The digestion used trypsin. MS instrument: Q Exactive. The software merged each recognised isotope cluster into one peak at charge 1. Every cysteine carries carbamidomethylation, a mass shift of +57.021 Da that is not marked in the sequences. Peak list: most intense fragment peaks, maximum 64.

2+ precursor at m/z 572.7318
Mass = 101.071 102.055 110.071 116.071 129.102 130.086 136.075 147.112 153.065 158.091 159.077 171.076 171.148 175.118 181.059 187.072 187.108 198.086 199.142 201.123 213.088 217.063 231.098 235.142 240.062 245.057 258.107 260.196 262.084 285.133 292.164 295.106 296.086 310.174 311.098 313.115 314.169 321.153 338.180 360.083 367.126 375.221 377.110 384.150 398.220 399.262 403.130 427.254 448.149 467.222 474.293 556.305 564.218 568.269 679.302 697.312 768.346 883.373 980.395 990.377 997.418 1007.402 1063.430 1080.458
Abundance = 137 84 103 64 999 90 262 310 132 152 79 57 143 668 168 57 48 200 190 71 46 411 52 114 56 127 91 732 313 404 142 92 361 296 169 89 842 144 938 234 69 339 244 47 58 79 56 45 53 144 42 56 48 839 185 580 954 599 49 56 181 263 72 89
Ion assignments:
- y1, 175.12
- y2, 338.18
- y3, 467.22
- y4, 568.27
- y5, 697.31
- y6, 768.35
- y7, 883.37
- y8, 997.42
- b2, 262.08
- b3, 377.11
- b4, 448.15
- y1-NH3, 158.09
- y2-NH3, 321.15
- y5-H2O, 679.30
- y8-NH3, 980.40
- b2-CH4SO, 198.09
- b2-NH3, 245.06
- b3-NH3, 360.08
- b4-CH4SO, 384.15
- precursor-NH3++, 564.22
- internal-DA-CO, 159.08
- internal-DA, 187.07
- internal-ET-H2O, 213.09
- internal-ET, 231.10
- Imm-E, 102.06
- Imm-Y, 136.08
Hits:
#1 M(ox)NDAETEYR, 99%
Chemical formula: C45H69N13O20S
Theoretical neutral mass: 1143.4503 Da
Cleavages seen: 8 of 8
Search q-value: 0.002
Observed mass: 1143.449 Da
Residues the ladder does not order: none